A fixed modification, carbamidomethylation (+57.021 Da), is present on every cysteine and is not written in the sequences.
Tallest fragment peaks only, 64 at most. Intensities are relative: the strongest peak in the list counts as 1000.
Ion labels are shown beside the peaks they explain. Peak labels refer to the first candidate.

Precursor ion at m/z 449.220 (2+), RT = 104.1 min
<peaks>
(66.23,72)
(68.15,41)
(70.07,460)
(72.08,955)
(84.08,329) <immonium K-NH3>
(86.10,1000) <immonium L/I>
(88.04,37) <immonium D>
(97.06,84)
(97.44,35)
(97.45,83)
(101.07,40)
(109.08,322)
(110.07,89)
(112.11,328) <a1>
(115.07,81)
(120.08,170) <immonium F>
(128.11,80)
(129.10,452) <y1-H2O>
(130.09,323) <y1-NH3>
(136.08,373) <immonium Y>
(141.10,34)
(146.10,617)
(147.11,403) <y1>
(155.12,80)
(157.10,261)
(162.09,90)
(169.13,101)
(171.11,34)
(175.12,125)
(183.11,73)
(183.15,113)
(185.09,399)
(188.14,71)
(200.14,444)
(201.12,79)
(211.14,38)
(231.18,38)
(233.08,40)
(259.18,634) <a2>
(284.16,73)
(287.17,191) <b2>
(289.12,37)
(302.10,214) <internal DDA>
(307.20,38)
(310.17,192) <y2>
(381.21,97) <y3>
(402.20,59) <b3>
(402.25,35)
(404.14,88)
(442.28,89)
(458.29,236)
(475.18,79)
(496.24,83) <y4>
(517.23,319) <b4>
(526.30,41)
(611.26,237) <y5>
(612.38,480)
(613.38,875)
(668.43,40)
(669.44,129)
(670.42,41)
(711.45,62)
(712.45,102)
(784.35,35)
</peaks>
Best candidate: [Delta:H(2)C(2)]-IFDDAYK
Est. probability: 0.85
Lower-ranked matches: n/a
Modifications: an acetaldehyde adduct on the N-terminus | Monoisotopic mass: 896.4280 Da | Intensity explained: 42% | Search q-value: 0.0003 | Organism: Mus musculus

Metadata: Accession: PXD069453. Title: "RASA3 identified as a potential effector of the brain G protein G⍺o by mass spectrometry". Sample: Mus musculus. The study asks whether activated Gαo directly binds effector proteins in the brain. Gαo complexes were immunopurified from mouse brain lysates pretreated with GDP or GTPγS, with control IgG immunoprecipitations as negative controls, in triplicate, and analysed by LC-MS/MS to find proteins enriched with active Gαo. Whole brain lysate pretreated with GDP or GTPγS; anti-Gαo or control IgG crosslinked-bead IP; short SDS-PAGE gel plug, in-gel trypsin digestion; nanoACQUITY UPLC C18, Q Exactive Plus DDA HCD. Conditions of this sample: material: whole brain lysate immunoprecipitate; treatment: anti-Gαo IP, GDP; dose: 100 µM nucleotide; extract: gel plug in-gel tryptic digest. Cleaved with trypsin. Fragmentation was carried out by HCD, with Q Exactive Plus as the instrument.